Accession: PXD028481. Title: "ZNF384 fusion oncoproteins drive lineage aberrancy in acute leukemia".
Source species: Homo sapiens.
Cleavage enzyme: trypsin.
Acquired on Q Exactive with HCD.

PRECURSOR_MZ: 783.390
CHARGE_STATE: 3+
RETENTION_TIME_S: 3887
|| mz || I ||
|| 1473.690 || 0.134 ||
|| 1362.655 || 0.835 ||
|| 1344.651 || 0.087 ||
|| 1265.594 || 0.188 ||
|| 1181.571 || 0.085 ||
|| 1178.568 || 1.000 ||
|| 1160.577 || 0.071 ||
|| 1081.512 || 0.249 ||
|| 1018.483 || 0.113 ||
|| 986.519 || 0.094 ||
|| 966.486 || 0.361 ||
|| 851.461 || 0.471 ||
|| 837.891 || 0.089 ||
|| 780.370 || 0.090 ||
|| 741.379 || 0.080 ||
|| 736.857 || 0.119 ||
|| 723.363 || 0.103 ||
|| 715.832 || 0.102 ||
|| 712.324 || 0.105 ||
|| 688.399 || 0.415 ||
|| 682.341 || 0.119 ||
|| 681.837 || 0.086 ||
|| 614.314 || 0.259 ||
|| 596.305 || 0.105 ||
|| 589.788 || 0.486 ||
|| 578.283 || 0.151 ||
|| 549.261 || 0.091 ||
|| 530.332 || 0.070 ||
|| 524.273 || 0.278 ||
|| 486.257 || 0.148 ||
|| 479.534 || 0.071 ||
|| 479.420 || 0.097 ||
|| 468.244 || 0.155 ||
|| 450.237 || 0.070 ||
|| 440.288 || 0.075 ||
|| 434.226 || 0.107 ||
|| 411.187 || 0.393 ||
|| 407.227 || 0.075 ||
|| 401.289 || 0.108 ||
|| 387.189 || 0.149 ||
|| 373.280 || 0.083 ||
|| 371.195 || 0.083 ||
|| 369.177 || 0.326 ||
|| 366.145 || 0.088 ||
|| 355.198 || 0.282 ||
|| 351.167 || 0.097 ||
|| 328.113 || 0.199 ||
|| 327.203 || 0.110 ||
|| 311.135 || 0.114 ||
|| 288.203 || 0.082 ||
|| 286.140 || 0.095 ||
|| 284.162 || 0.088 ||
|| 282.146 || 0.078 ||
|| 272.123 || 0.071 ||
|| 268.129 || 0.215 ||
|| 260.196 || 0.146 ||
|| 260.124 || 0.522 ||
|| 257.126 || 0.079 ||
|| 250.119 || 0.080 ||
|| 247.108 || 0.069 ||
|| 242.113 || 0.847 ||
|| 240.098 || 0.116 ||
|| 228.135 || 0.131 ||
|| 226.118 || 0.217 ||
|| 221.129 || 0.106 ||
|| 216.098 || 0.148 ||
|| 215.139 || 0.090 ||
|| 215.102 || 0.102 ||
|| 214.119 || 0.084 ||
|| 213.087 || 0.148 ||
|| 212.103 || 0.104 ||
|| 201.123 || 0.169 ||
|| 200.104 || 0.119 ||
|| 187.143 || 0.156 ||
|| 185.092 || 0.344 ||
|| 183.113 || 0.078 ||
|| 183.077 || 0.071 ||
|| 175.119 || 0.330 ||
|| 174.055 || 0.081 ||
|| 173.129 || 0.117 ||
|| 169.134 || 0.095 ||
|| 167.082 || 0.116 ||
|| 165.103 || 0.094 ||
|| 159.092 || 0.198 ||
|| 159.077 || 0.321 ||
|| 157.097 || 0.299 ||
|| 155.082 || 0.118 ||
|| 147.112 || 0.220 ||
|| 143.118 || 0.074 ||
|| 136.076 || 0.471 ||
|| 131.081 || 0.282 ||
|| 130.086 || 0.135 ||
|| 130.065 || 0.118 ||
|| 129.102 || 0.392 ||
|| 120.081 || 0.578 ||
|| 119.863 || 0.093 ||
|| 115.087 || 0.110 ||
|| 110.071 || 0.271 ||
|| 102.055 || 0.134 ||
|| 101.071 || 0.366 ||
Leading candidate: SATLPSTTVQPSPDDYGTELLR
Chance of being right: 99%
PTMs: none | Explained intensity: 61% | Bond coverage: 13 of 21 | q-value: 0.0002 | Observed mass: 2347.148 Da
Peaks accounted for: 101.07 = imm Q; 102.06 = imm E; 131.08 = a_2; 136.08 = imm Y; 157.10 = int. PS-CO; 159.08 = b_2; 167.08 = int. PS-H2O; 173.13 = int. TV-CO; 175.12 = y_1; 183.11 = int. TV-H2O; 185.09 = int. PS; 187.14 = int. TL-CO; 201.12 = int. TV; 213.09 = int. PD; 215.14 = int. TL; 226.12 = int. QP; 228.14 = int. VQ; 242.11 = b_3-H2O; 260.12 = b_3; 268.13 = int. PST-H2O; 282.15 = int. PSP; 286.14 = int. PST; 288.20 = y_2; 328.11 = int. PDD; 355.20 = b_4-H2O; 387.19 = int. PSTT; 401.29 = y_3; 486.26 = int. PSTTV; 530.33 = y_4; 589.79 = y_10(2+); 614.31 = int. PSTTVQ; 681.84 = y_12(2+); 682.34 = y_12(2+)+i; 688.40 = y_6; 736.86 = y_13-H2O(2+); 741.38 = b_8-H2O; 851.46 = y_7; 966.49 = y_8; 986.52 = b_10; 1081.51 = y_9; 1178.57 = y_10; 1265.59 = y_11; 1344.65 = y_12-H2O; 1362.66 = y_12; 1473.69 = y_13-NH3